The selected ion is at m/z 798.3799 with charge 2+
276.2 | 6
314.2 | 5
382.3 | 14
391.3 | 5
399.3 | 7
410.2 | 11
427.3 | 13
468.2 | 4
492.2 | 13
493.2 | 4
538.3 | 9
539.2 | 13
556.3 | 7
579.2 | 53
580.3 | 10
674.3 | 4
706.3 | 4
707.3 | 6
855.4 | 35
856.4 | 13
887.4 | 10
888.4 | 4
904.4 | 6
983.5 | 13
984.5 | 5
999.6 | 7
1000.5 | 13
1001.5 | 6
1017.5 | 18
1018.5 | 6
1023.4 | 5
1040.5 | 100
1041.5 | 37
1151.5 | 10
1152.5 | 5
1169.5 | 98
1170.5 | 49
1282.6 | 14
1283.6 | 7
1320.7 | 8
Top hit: AGANIEGQYLSTDEK
Confidence: firm, 99%
Modifications: none; Formula: C67H106N18O27; Theoretical neutral mass: 1594.7475 Da; Explained intensity: 95%; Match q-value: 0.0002
Peaks accounted for:
276.2 | 6 "y2"
314.2 | 5 "b4"
382.3 | 14 "n/a"
391.3 | 5 "y3"
399.3 | 7 "a5"
410.2 | 11 "b5-NH3"
427.3 | 13 "b5"
468.2 | 4 "n/a"
492.2 | 13 "y4"
493.2 | 4 "y4 M+1"
538.3 | 9 "b6-H2O"
539.2 | 13 "b6-NH3"
556.3 | 7 "b6"
579.2 | 53 "y5"
580.3 | 10 "y5 M+1"
674.3 | 4 "y6-H2O"
706.3 | 4 "n/a"
707.3 | 6 "n/a"
855.4 | 35 "y7"
856.4 | 13 "y7 M+1"
887.4 | 10 "b9-NH3"
888.4 | 4 "b9-NH3 M+1"
904.4 | 6 "b9"
983.5 | 13 "y8"
984.5 | 5 "y8 M+1"
999.6 | 7 "b10-H2O"
1000.5 | 13 "b10-NH3"
1001.5 | 6 "b10-NH3 M+1"
1017.5 | 18 "b10"
1018.5 | 6 "b10 M+1"
1023.4 | 5 "y9-NH3"
1040.5 | 100 "y9"
1041.5 | 37 "y9 M+1"
1151.5 | 10 "y10-H2O"
1152.5 | 5 "n/a"
1169.5 | 98 "y10"
1170.5 | 49 "y10 M+1"
1282.6 | 14 "y11"
1283.6 | 7 "y11 M+1"
1320.7 | 8 "b13"

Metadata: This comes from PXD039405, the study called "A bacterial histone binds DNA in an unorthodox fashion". Digestion enzyme: trypsin. Fragmentation mode: CID. Low-resolution MS/MS; allow 0.5 m/z on fragment masses.